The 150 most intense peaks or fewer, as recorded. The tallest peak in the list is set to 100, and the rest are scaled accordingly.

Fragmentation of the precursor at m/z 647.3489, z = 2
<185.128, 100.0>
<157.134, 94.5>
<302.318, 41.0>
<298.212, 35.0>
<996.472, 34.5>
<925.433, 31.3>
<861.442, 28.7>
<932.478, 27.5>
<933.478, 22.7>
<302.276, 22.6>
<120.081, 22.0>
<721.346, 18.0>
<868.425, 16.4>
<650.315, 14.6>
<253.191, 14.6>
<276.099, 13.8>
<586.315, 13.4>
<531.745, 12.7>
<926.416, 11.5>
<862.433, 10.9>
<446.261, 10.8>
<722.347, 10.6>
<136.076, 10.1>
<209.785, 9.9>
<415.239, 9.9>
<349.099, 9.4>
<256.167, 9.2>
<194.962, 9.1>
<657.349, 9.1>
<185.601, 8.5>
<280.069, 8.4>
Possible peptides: {"ALLAGFAGM[+15.9949]ALDK": "99%"}
PTMs: oxidation on M9 | Molecular formula: C58H96N14O17S | Calculated mass: 1292.6799 Da | Precursor mass error: +2.6 ppm | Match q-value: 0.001 | Order not fixed by the main ion series: A1-L2, G8-M9, A10-K13
Fragment assignments:
- 120.081: imm(F)
- 157.134: a2
- 185.128: b2
- 276.099: internal AGM[+15.9949]
- 298.212: b3
- 446.261: y4
- 586.315: y6-CH4SO
- 650.315: y6
- 721.346: y7
- 722.347: y7 isotope
- 861.442: y9-CH4SO
- 868.425: y8
- 925.433: y9
- 932.478: y10-CH4SO
- 933.478: y10-CH4SO isotope
- 996.472: y10

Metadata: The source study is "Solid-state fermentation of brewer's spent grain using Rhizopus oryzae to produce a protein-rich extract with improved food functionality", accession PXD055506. The study covers Hordeum vulgare and Rhizopus arrhizus. Sample details: treatment: solid-state fermentation with Rhizopus oryzae; material: brewer's spent grain. Proteolysis: trypsin. These are HCD spectra acquired on Q Exactive HF.